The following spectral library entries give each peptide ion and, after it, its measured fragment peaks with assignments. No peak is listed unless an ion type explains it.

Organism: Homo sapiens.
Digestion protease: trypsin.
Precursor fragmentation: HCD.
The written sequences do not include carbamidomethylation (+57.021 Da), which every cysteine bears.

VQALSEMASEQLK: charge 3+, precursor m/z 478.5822
<pre>
- 101.071;38 [imm Q]
- 102.055;27 [imm E]
- 104.053;96 [imm M]
- 129.102;40 [y1-H2O]
- 130.086;47 [y1-NH3]
- 147.113;60 [y1]
- 157.133;8 [internal AL-CO]
- 183.113;22 [internal LS-H2O]
- 185.128;10 [internal AL]
- 199.071;9 [internal SE-H2O]
- 201.123;82 [internal LS]
- 211.107;6 [b2-NH3]
- 217.082;18 [internal SE]
- 228.134;57 [b2]
- 240.098;9 [internal EQ-H2O]
- 242.187;8 [y2-H2O]
- 258.107;9 [internal EQ]
- 260.197;42 [y2]
- 299.170;43 [b3]
- 313.187;9 [internal QAL]
- 345.140;29 [internal SEQ]
- 370.242;7 [y3-H2O]
- 371.230;8 [y3-NH3]
- 388.255;11 [y3]
- 412.254;10 [b4]
- 416.177;8 [internal ASEQ]
- 517.296;11 [y4]
- 604.330;100 [y5]
- 610.320;23 [b6-H2O]
- 628.324;20 [b6]
- 657.349;8 [y6-H2O]
- 675.367;93 [y6]
- 788.400;7 [y7-H2O]
- 806.408;21 [y7]
</pre>
Probability correct: 0.99

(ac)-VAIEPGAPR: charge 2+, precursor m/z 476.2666
<pre>
- 142.086;6 [b1]
- 175.118;6 [y1]
- 185.128;3 [a2]
- 195.112;7 [b2-H2O]
- 213.122;100 [b2]
- 226.117;3 [internal PGA]
- 249.143;5 [y5^2]
- 255.144;9 [y2-NH3]
- 272.170;4 [y2]
- 397.212;12 [y8-NH3^2]
- 400.228;4 [y4]
- 437.241;3 [b4-H2O]
- 467.260;4 [prec-H2O^2]
- 480.255;4 [y5-NH3]
- 497.281;54 [y5]
- 608.318;5 [y6-H2O]
- 626.324;8 [y6]
- 739.405;71 [y7]
- 810.442;28 [y8]
</pre>
Probability correct: 0.99

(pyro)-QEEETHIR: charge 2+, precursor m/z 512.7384
<pre>
- 110.072;20 [imm H]
- 175.119;55 [y1]
- 213.087;18 [a2]
- 221.101;5 [internal TH-H2O]
- 239.114;5 [internal TH]
- 241.082;50 [b2]
- 259.094;7 [internal EE]
- 263.659;18 [y4^2]
- 288.203;56 [y2]
- 319.176;23 [y5-H2O^2]
- 352.114;4 [b3-H2O]
- 370.125;27 [b3]
- 383.697;31 [y6-H2O^2]
- 392.703;10 [y6^2]
- 425.263;71 [y3]
- 503.735;45 [prec-H2O^2]
- 526.310;100 [y4]
- 637.340;18 [y5-H2O]
- 655.351;52 [y5]
- 737.272;18 [b6]
- 766.383;19 [y6-H2O]
- 784.398;10 [y6]
</pre>
Probability correct: 0.99

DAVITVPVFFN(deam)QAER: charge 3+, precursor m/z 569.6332
<pre>
- 101.072;4 [imm Q]
- 102.056;3 [imm E]
- 120.081;100 [imm F]
- 158.093;3 [y1-NH3]
- 159.077;25 [a2]
- 169.134;33 [internal VP-CO]
- 173.129;10 [internal TV-CO]
- 175.120;26 [y1]
- 187.072;27 [b2]
- 187.144;4 [internal IT-CO]
- 197.129;32 [internal VP]
- 201.125;10 [internal TV]
- 215.140;3 [internal IT]
- 244.095;3 [internal N(deam)Q]
- 258.146;3 [a3]
- 286.141;24 [b3]
- 296.198;13 [internal VPV]
- 314.209;2 [internal VIT]
- 344.198;8 [internal PVF]
- 375.199;10 [y3]
- 383.184;7 [y6^2]
- 482.261;10 [b5-H2O]
- 485.246;3 [y4-H2O]
- 503.260;39 [y4]
- 554.777;9 [y9^2]
- 581.329;12 [b6-H2O]
- 618.287;41 [y5]
- 765.355;35 [y6]
- 912.423;29 [y7]
- 1108.550;12 [y9]
</pre>
Probability correct: 0.99

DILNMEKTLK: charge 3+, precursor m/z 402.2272
<pre>
- 102.056;3 [imm E]
- 129.103;18 [y1-H2O]
- 130.087;10 [y1-NH3]
- 147.114;12 [y1]
- 187.145;2 [internal TL-CO]
- 197.128;2 [internal TL-H2O]
- 200.142;2 [internal LN-CO]
- 201.124;100 [a2]
- 211.109;3 [b2-H2O]
- 215.140;2 [internal TL]
- 228.135;17 [internal LN]
- 229.119;6 [b2]
- 260.197;2 [y2]
- 361.246;4 [y3]
- 375.134;2 [internal NME]
- 375.218;2 [y6^2]
- 432.236;8 [y7^2]
- 471.321;2 [y4-H2O]
- 480.269;2 [y8-NH3^2]
- 488.779;6 [y8^2]
- 489.342;3 [y4]
- 600.367;2 [y5-H2O]
- 618.382;9 [y5]
- 731.418;2 [y6-H2O]
- 749.429;15 [y6]
- 863.472;11 [y7]
</pre>
Probability correct: 0.99